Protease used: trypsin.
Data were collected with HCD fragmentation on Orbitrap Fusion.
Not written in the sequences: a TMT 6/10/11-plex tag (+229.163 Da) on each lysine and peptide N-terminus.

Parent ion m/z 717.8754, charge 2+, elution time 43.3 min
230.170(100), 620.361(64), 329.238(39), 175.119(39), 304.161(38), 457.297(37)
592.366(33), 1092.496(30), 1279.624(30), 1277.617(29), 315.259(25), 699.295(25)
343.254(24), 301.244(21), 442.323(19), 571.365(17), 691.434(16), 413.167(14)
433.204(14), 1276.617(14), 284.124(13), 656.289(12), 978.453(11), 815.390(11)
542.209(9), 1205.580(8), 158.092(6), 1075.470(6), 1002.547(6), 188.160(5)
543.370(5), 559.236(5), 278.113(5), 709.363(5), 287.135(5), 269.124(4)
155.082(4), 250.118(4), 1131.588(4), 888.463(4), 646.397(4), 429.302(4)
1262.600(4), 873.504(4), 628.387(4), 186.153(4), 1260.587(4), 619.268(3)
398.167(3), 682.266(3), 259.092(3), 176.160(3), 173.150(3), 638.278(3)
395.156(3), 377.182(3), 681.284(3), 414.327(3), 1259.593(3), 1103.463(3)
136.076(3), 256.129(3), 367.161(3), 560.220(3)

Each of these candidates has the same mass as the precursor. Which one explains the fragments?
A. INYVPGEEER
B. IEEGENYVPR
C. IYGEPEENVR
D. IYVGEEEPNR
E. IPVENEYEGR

Answer: A
How many b and y ions does each candidate match? 13 for A, 3 for B, 3 for C, 3 for D and 3 for E.

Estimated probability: 99%
Annotation: 136.076 immonium Y, 155.082 int. PG, 158.092 y1-NH3, 175.119 y1, 230.170 whole tag, 250.118 int. NY-CO, 259.092 int. EE, 278.113 int. NY, 284.124 int. PGE, 287.135 y2-NH3, 304.161 y2, 315.259 a1, 343.254 b1, 377.182 int. NYV, 413.167 int. PGEE, 429.302 a2, 433.204 y3, 457.297 b2, 542.209 int. PGEEE, 592.366 a3, 619.268 y5, 620.361 b3, 699.295 y6-NH3, 709.363 precursor-NH3(2+), 815.390 y7, 873.504 b6, 978.453 y8, 1002.547 b7, 1075.470 y9-NH3, 1092.496 y9, 1131.588 b8